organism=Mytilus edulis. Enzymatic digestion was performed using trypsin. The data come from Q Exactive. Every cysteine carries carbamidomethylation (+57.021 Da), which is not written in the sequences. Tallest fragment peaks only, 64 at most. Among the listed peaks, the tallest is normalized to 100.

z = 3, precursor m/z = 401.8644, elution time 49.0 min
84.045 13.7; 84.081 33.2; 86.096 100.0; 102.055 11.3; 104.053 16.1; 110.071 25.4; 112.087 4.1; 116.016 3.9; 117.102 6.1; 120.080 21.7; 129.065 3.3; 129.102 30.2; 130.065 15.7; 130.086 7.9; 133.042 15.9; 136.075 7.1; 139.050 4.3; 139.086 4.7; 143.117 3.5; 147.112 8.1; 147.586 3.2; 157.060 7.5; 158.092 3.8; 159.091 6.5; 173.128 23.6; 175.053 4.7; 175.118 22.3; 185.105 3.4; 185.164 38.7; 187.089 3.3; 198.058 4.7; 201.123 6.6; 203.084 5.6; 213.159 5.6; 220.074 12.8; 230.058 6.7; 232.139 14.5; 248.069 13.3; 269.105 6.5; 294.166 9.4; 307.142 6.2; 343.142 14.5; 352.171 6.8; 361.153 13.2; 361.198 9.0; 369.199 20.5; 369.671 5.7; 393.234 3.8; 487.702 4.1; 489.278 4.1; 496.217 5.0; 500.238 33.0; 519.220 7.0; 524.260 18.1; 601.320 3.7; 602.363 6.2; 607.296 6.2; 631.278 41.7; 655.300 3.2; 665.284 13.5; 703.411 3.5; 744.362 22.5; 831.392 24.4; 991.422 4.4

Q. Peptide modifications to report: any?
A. No, none.

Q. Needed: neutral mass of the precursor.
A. Neutral mass: 1202.571 Da; formula: (m/z − 1.00728) × 3.

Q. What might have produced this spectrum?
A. LVCSLMMHGR (99%)

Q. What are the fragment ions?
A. 86.096 is imm. L/I, 631.278 is y5, 185.164 is a2, 500.238 is y4, 110.071 is imm. H, 831.392 is y7, 173.128 is int. SL-CO, 744.362 is y6, 175.118 is y1, 369.199 is y3, 104.053 is imm. M, 133.042 is imm. C(cam), 343.142 is int. CSL-H2O, 232.139 is y2, 248.069 is int. CS, 361.153 is int. CSL, 220.074 is int. CS-CO, 352.171 is y3-NH3, 230.058 is int. CS-H2O, 201.123 is int. SL, 269.105 is int. MH, 213.159 is b2, 496.217 is y8++, 991.422 is y8, 487.702 is y8-NH3++, 112.087 is imm. R-NH3, 158.092 is y1-NH3, 185.105 is y3++

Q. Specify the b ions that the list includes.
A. b2.

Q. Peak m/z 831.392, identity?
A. The identity of the m/z 831.392 peak is y7: the last 7 residues (SLMMHGR), charge 1+.

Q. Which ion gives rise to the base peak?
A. The ion imm. L/I gives the peak at m/z 86.096; it corresponds to the immonium ion of leucine or isoleucine.

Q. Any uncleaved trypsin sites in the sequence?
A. No.